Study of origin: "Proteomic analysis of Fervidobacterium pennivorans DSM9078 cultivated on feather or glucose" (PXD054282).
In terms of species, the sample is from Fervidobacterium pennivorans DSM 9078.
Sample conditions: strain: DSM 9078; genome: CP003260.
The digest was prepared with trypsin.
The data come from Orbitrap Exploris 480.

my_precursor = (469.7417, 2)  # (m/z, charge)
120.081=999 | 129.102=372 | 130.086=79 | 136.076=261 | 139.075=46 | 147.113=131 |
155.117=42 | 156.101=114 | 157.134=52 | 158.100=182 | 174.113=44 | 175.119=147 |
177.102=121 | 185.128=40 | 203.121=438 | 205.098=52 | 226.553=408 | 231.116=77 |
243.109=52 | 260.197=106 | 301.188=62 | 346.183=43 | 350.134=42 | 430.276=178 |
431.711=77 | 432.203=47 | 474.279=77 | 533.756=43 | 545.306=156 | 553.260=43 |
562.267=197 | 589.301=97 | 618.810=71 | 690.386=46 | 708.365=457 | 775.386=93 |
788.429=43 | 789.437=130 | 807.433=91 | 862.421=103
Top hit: MVYDAIAR 99%
PTMs: none
Error: -0.3 ppm
Share of listed intensity explained: 34%
Bonds covered: 5 of 7
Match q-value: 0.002
Stretches of unproven order: A5-A7
Matched peaks:
| m/z | ion |
|---|---|
| 175.12 | y1 |
| 430.28 | y4 |
| 545.31 | y5 |
| 708.37 | y6 |
| 807.43 | y7 |
| 231.12 | b2 |
| 789.44 | y7-H2O |
| 203.12 | a2 |
| 350.13 | int(YDA) |
| 136.08 | immonium Y |